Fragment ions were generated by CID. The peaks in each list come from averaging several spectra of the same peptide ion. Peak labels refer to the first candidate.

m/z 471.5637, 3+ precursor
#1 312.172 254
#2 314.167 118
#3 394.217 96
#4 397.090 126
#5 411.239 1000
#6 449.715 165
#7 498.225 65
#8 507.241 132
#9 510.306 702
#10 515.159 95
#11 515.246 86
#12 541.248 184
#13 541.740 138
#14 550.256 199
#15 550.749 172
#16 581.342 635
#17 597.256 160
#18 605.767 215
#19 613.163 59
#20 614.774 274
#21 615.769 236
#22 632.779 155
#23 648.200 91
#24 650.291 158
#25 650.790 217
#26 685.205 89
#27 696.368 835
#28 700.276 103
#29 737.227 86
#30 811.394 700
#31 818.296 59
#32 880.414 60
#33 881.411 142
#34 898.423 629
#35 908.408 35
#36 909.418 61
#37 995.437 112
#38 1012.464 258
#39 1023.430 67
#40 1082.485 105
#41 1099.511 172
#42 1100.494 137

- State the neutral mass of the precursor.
  Take the m/z, subtract 1.00728, multiply what remains by 3, and you get 1411.669 Da.

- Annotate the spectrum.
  [(312.172, "y2"), (314.167, "b3"), (394.217, "y3-NH3"), (411.239, "y3"), (449.715, "y8++"), (510.306, "y4"), (541.248, "y10-H2O++"), (541.740, "y10-NH3++"), (550.256, "y10++"), (550.749, "y10++ iso1"), (581.342, "y5"), (605.767, "y11-H2O++"), (614.774, "y11++"), (650.291, "y12++"), (650.790, "y12++ iso1"), (696.368, "y6"), (700.276, "b7-NH3"), (811.394, "y7"), (880.414, "y8-H2O"), (898.423, "y8"), (995.437, "y9-NH3"), (1012.464, "y9")]

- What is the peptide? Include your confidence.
  1. LAESNSDDAVVHR: 99%

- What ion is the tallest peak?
  m/z 411.239 = y3; the last 3 residues (VHR), charge 1+.

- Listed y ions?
  y2, y3, y4, y5, y6, y7, y8, y9, y10, y11 and y12.

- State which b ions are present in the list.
  b3.

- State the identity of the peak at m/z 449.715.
  m/z 449.715 is labelled y8++, which refers to the last 8 residues (SDDAVVHR), charge 2+.